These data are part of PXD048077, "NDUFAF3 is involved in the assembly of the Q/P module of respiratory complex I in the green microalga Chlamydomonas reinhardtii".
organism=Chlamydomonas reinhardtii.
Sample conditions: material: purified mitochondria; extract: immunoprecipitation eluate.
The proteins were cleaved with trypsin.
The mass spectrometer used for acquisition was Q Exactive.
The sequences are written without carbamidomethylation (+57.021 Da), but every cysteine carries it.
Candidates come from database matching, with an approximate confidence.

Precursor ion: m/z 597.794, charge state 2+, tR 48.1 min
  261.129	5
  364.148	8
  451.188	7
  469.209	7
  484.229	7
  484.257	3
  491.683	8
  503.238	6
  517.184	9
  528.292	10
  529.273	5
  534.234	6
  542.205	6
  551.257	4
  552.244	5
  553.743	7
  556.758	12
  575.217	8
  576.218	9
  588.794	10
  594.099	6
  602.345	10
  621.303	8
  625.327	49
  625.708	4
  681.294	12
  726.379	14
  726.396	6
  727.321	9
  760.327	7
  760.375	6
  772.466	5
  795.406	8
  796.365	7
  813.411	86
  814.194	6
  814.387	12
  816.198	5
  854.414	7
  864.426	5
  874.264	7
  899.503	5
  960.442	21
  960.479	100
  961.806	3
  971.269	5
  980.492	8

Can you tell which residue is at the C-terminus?
That is lysine (K).

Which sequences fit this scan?
AYFSTPYAFK - confident, 99%

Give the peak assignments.
960.48 (y8); 813.41 (y7); 625.33 (y5); 726.38 (y6); 588.79 (prec-H2O++); 795.41 (y7-H2O); 469.21 (b4); 552.24 (b5-H2O)

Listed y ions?
y5, y6, y7 and y8.

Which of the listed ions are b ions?
b4.

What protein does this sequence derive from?
Uncharacterized protein (CHLRE_16g683150v5, A8IS53), residues 145 to 154.

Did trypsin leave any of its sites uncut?
It has none.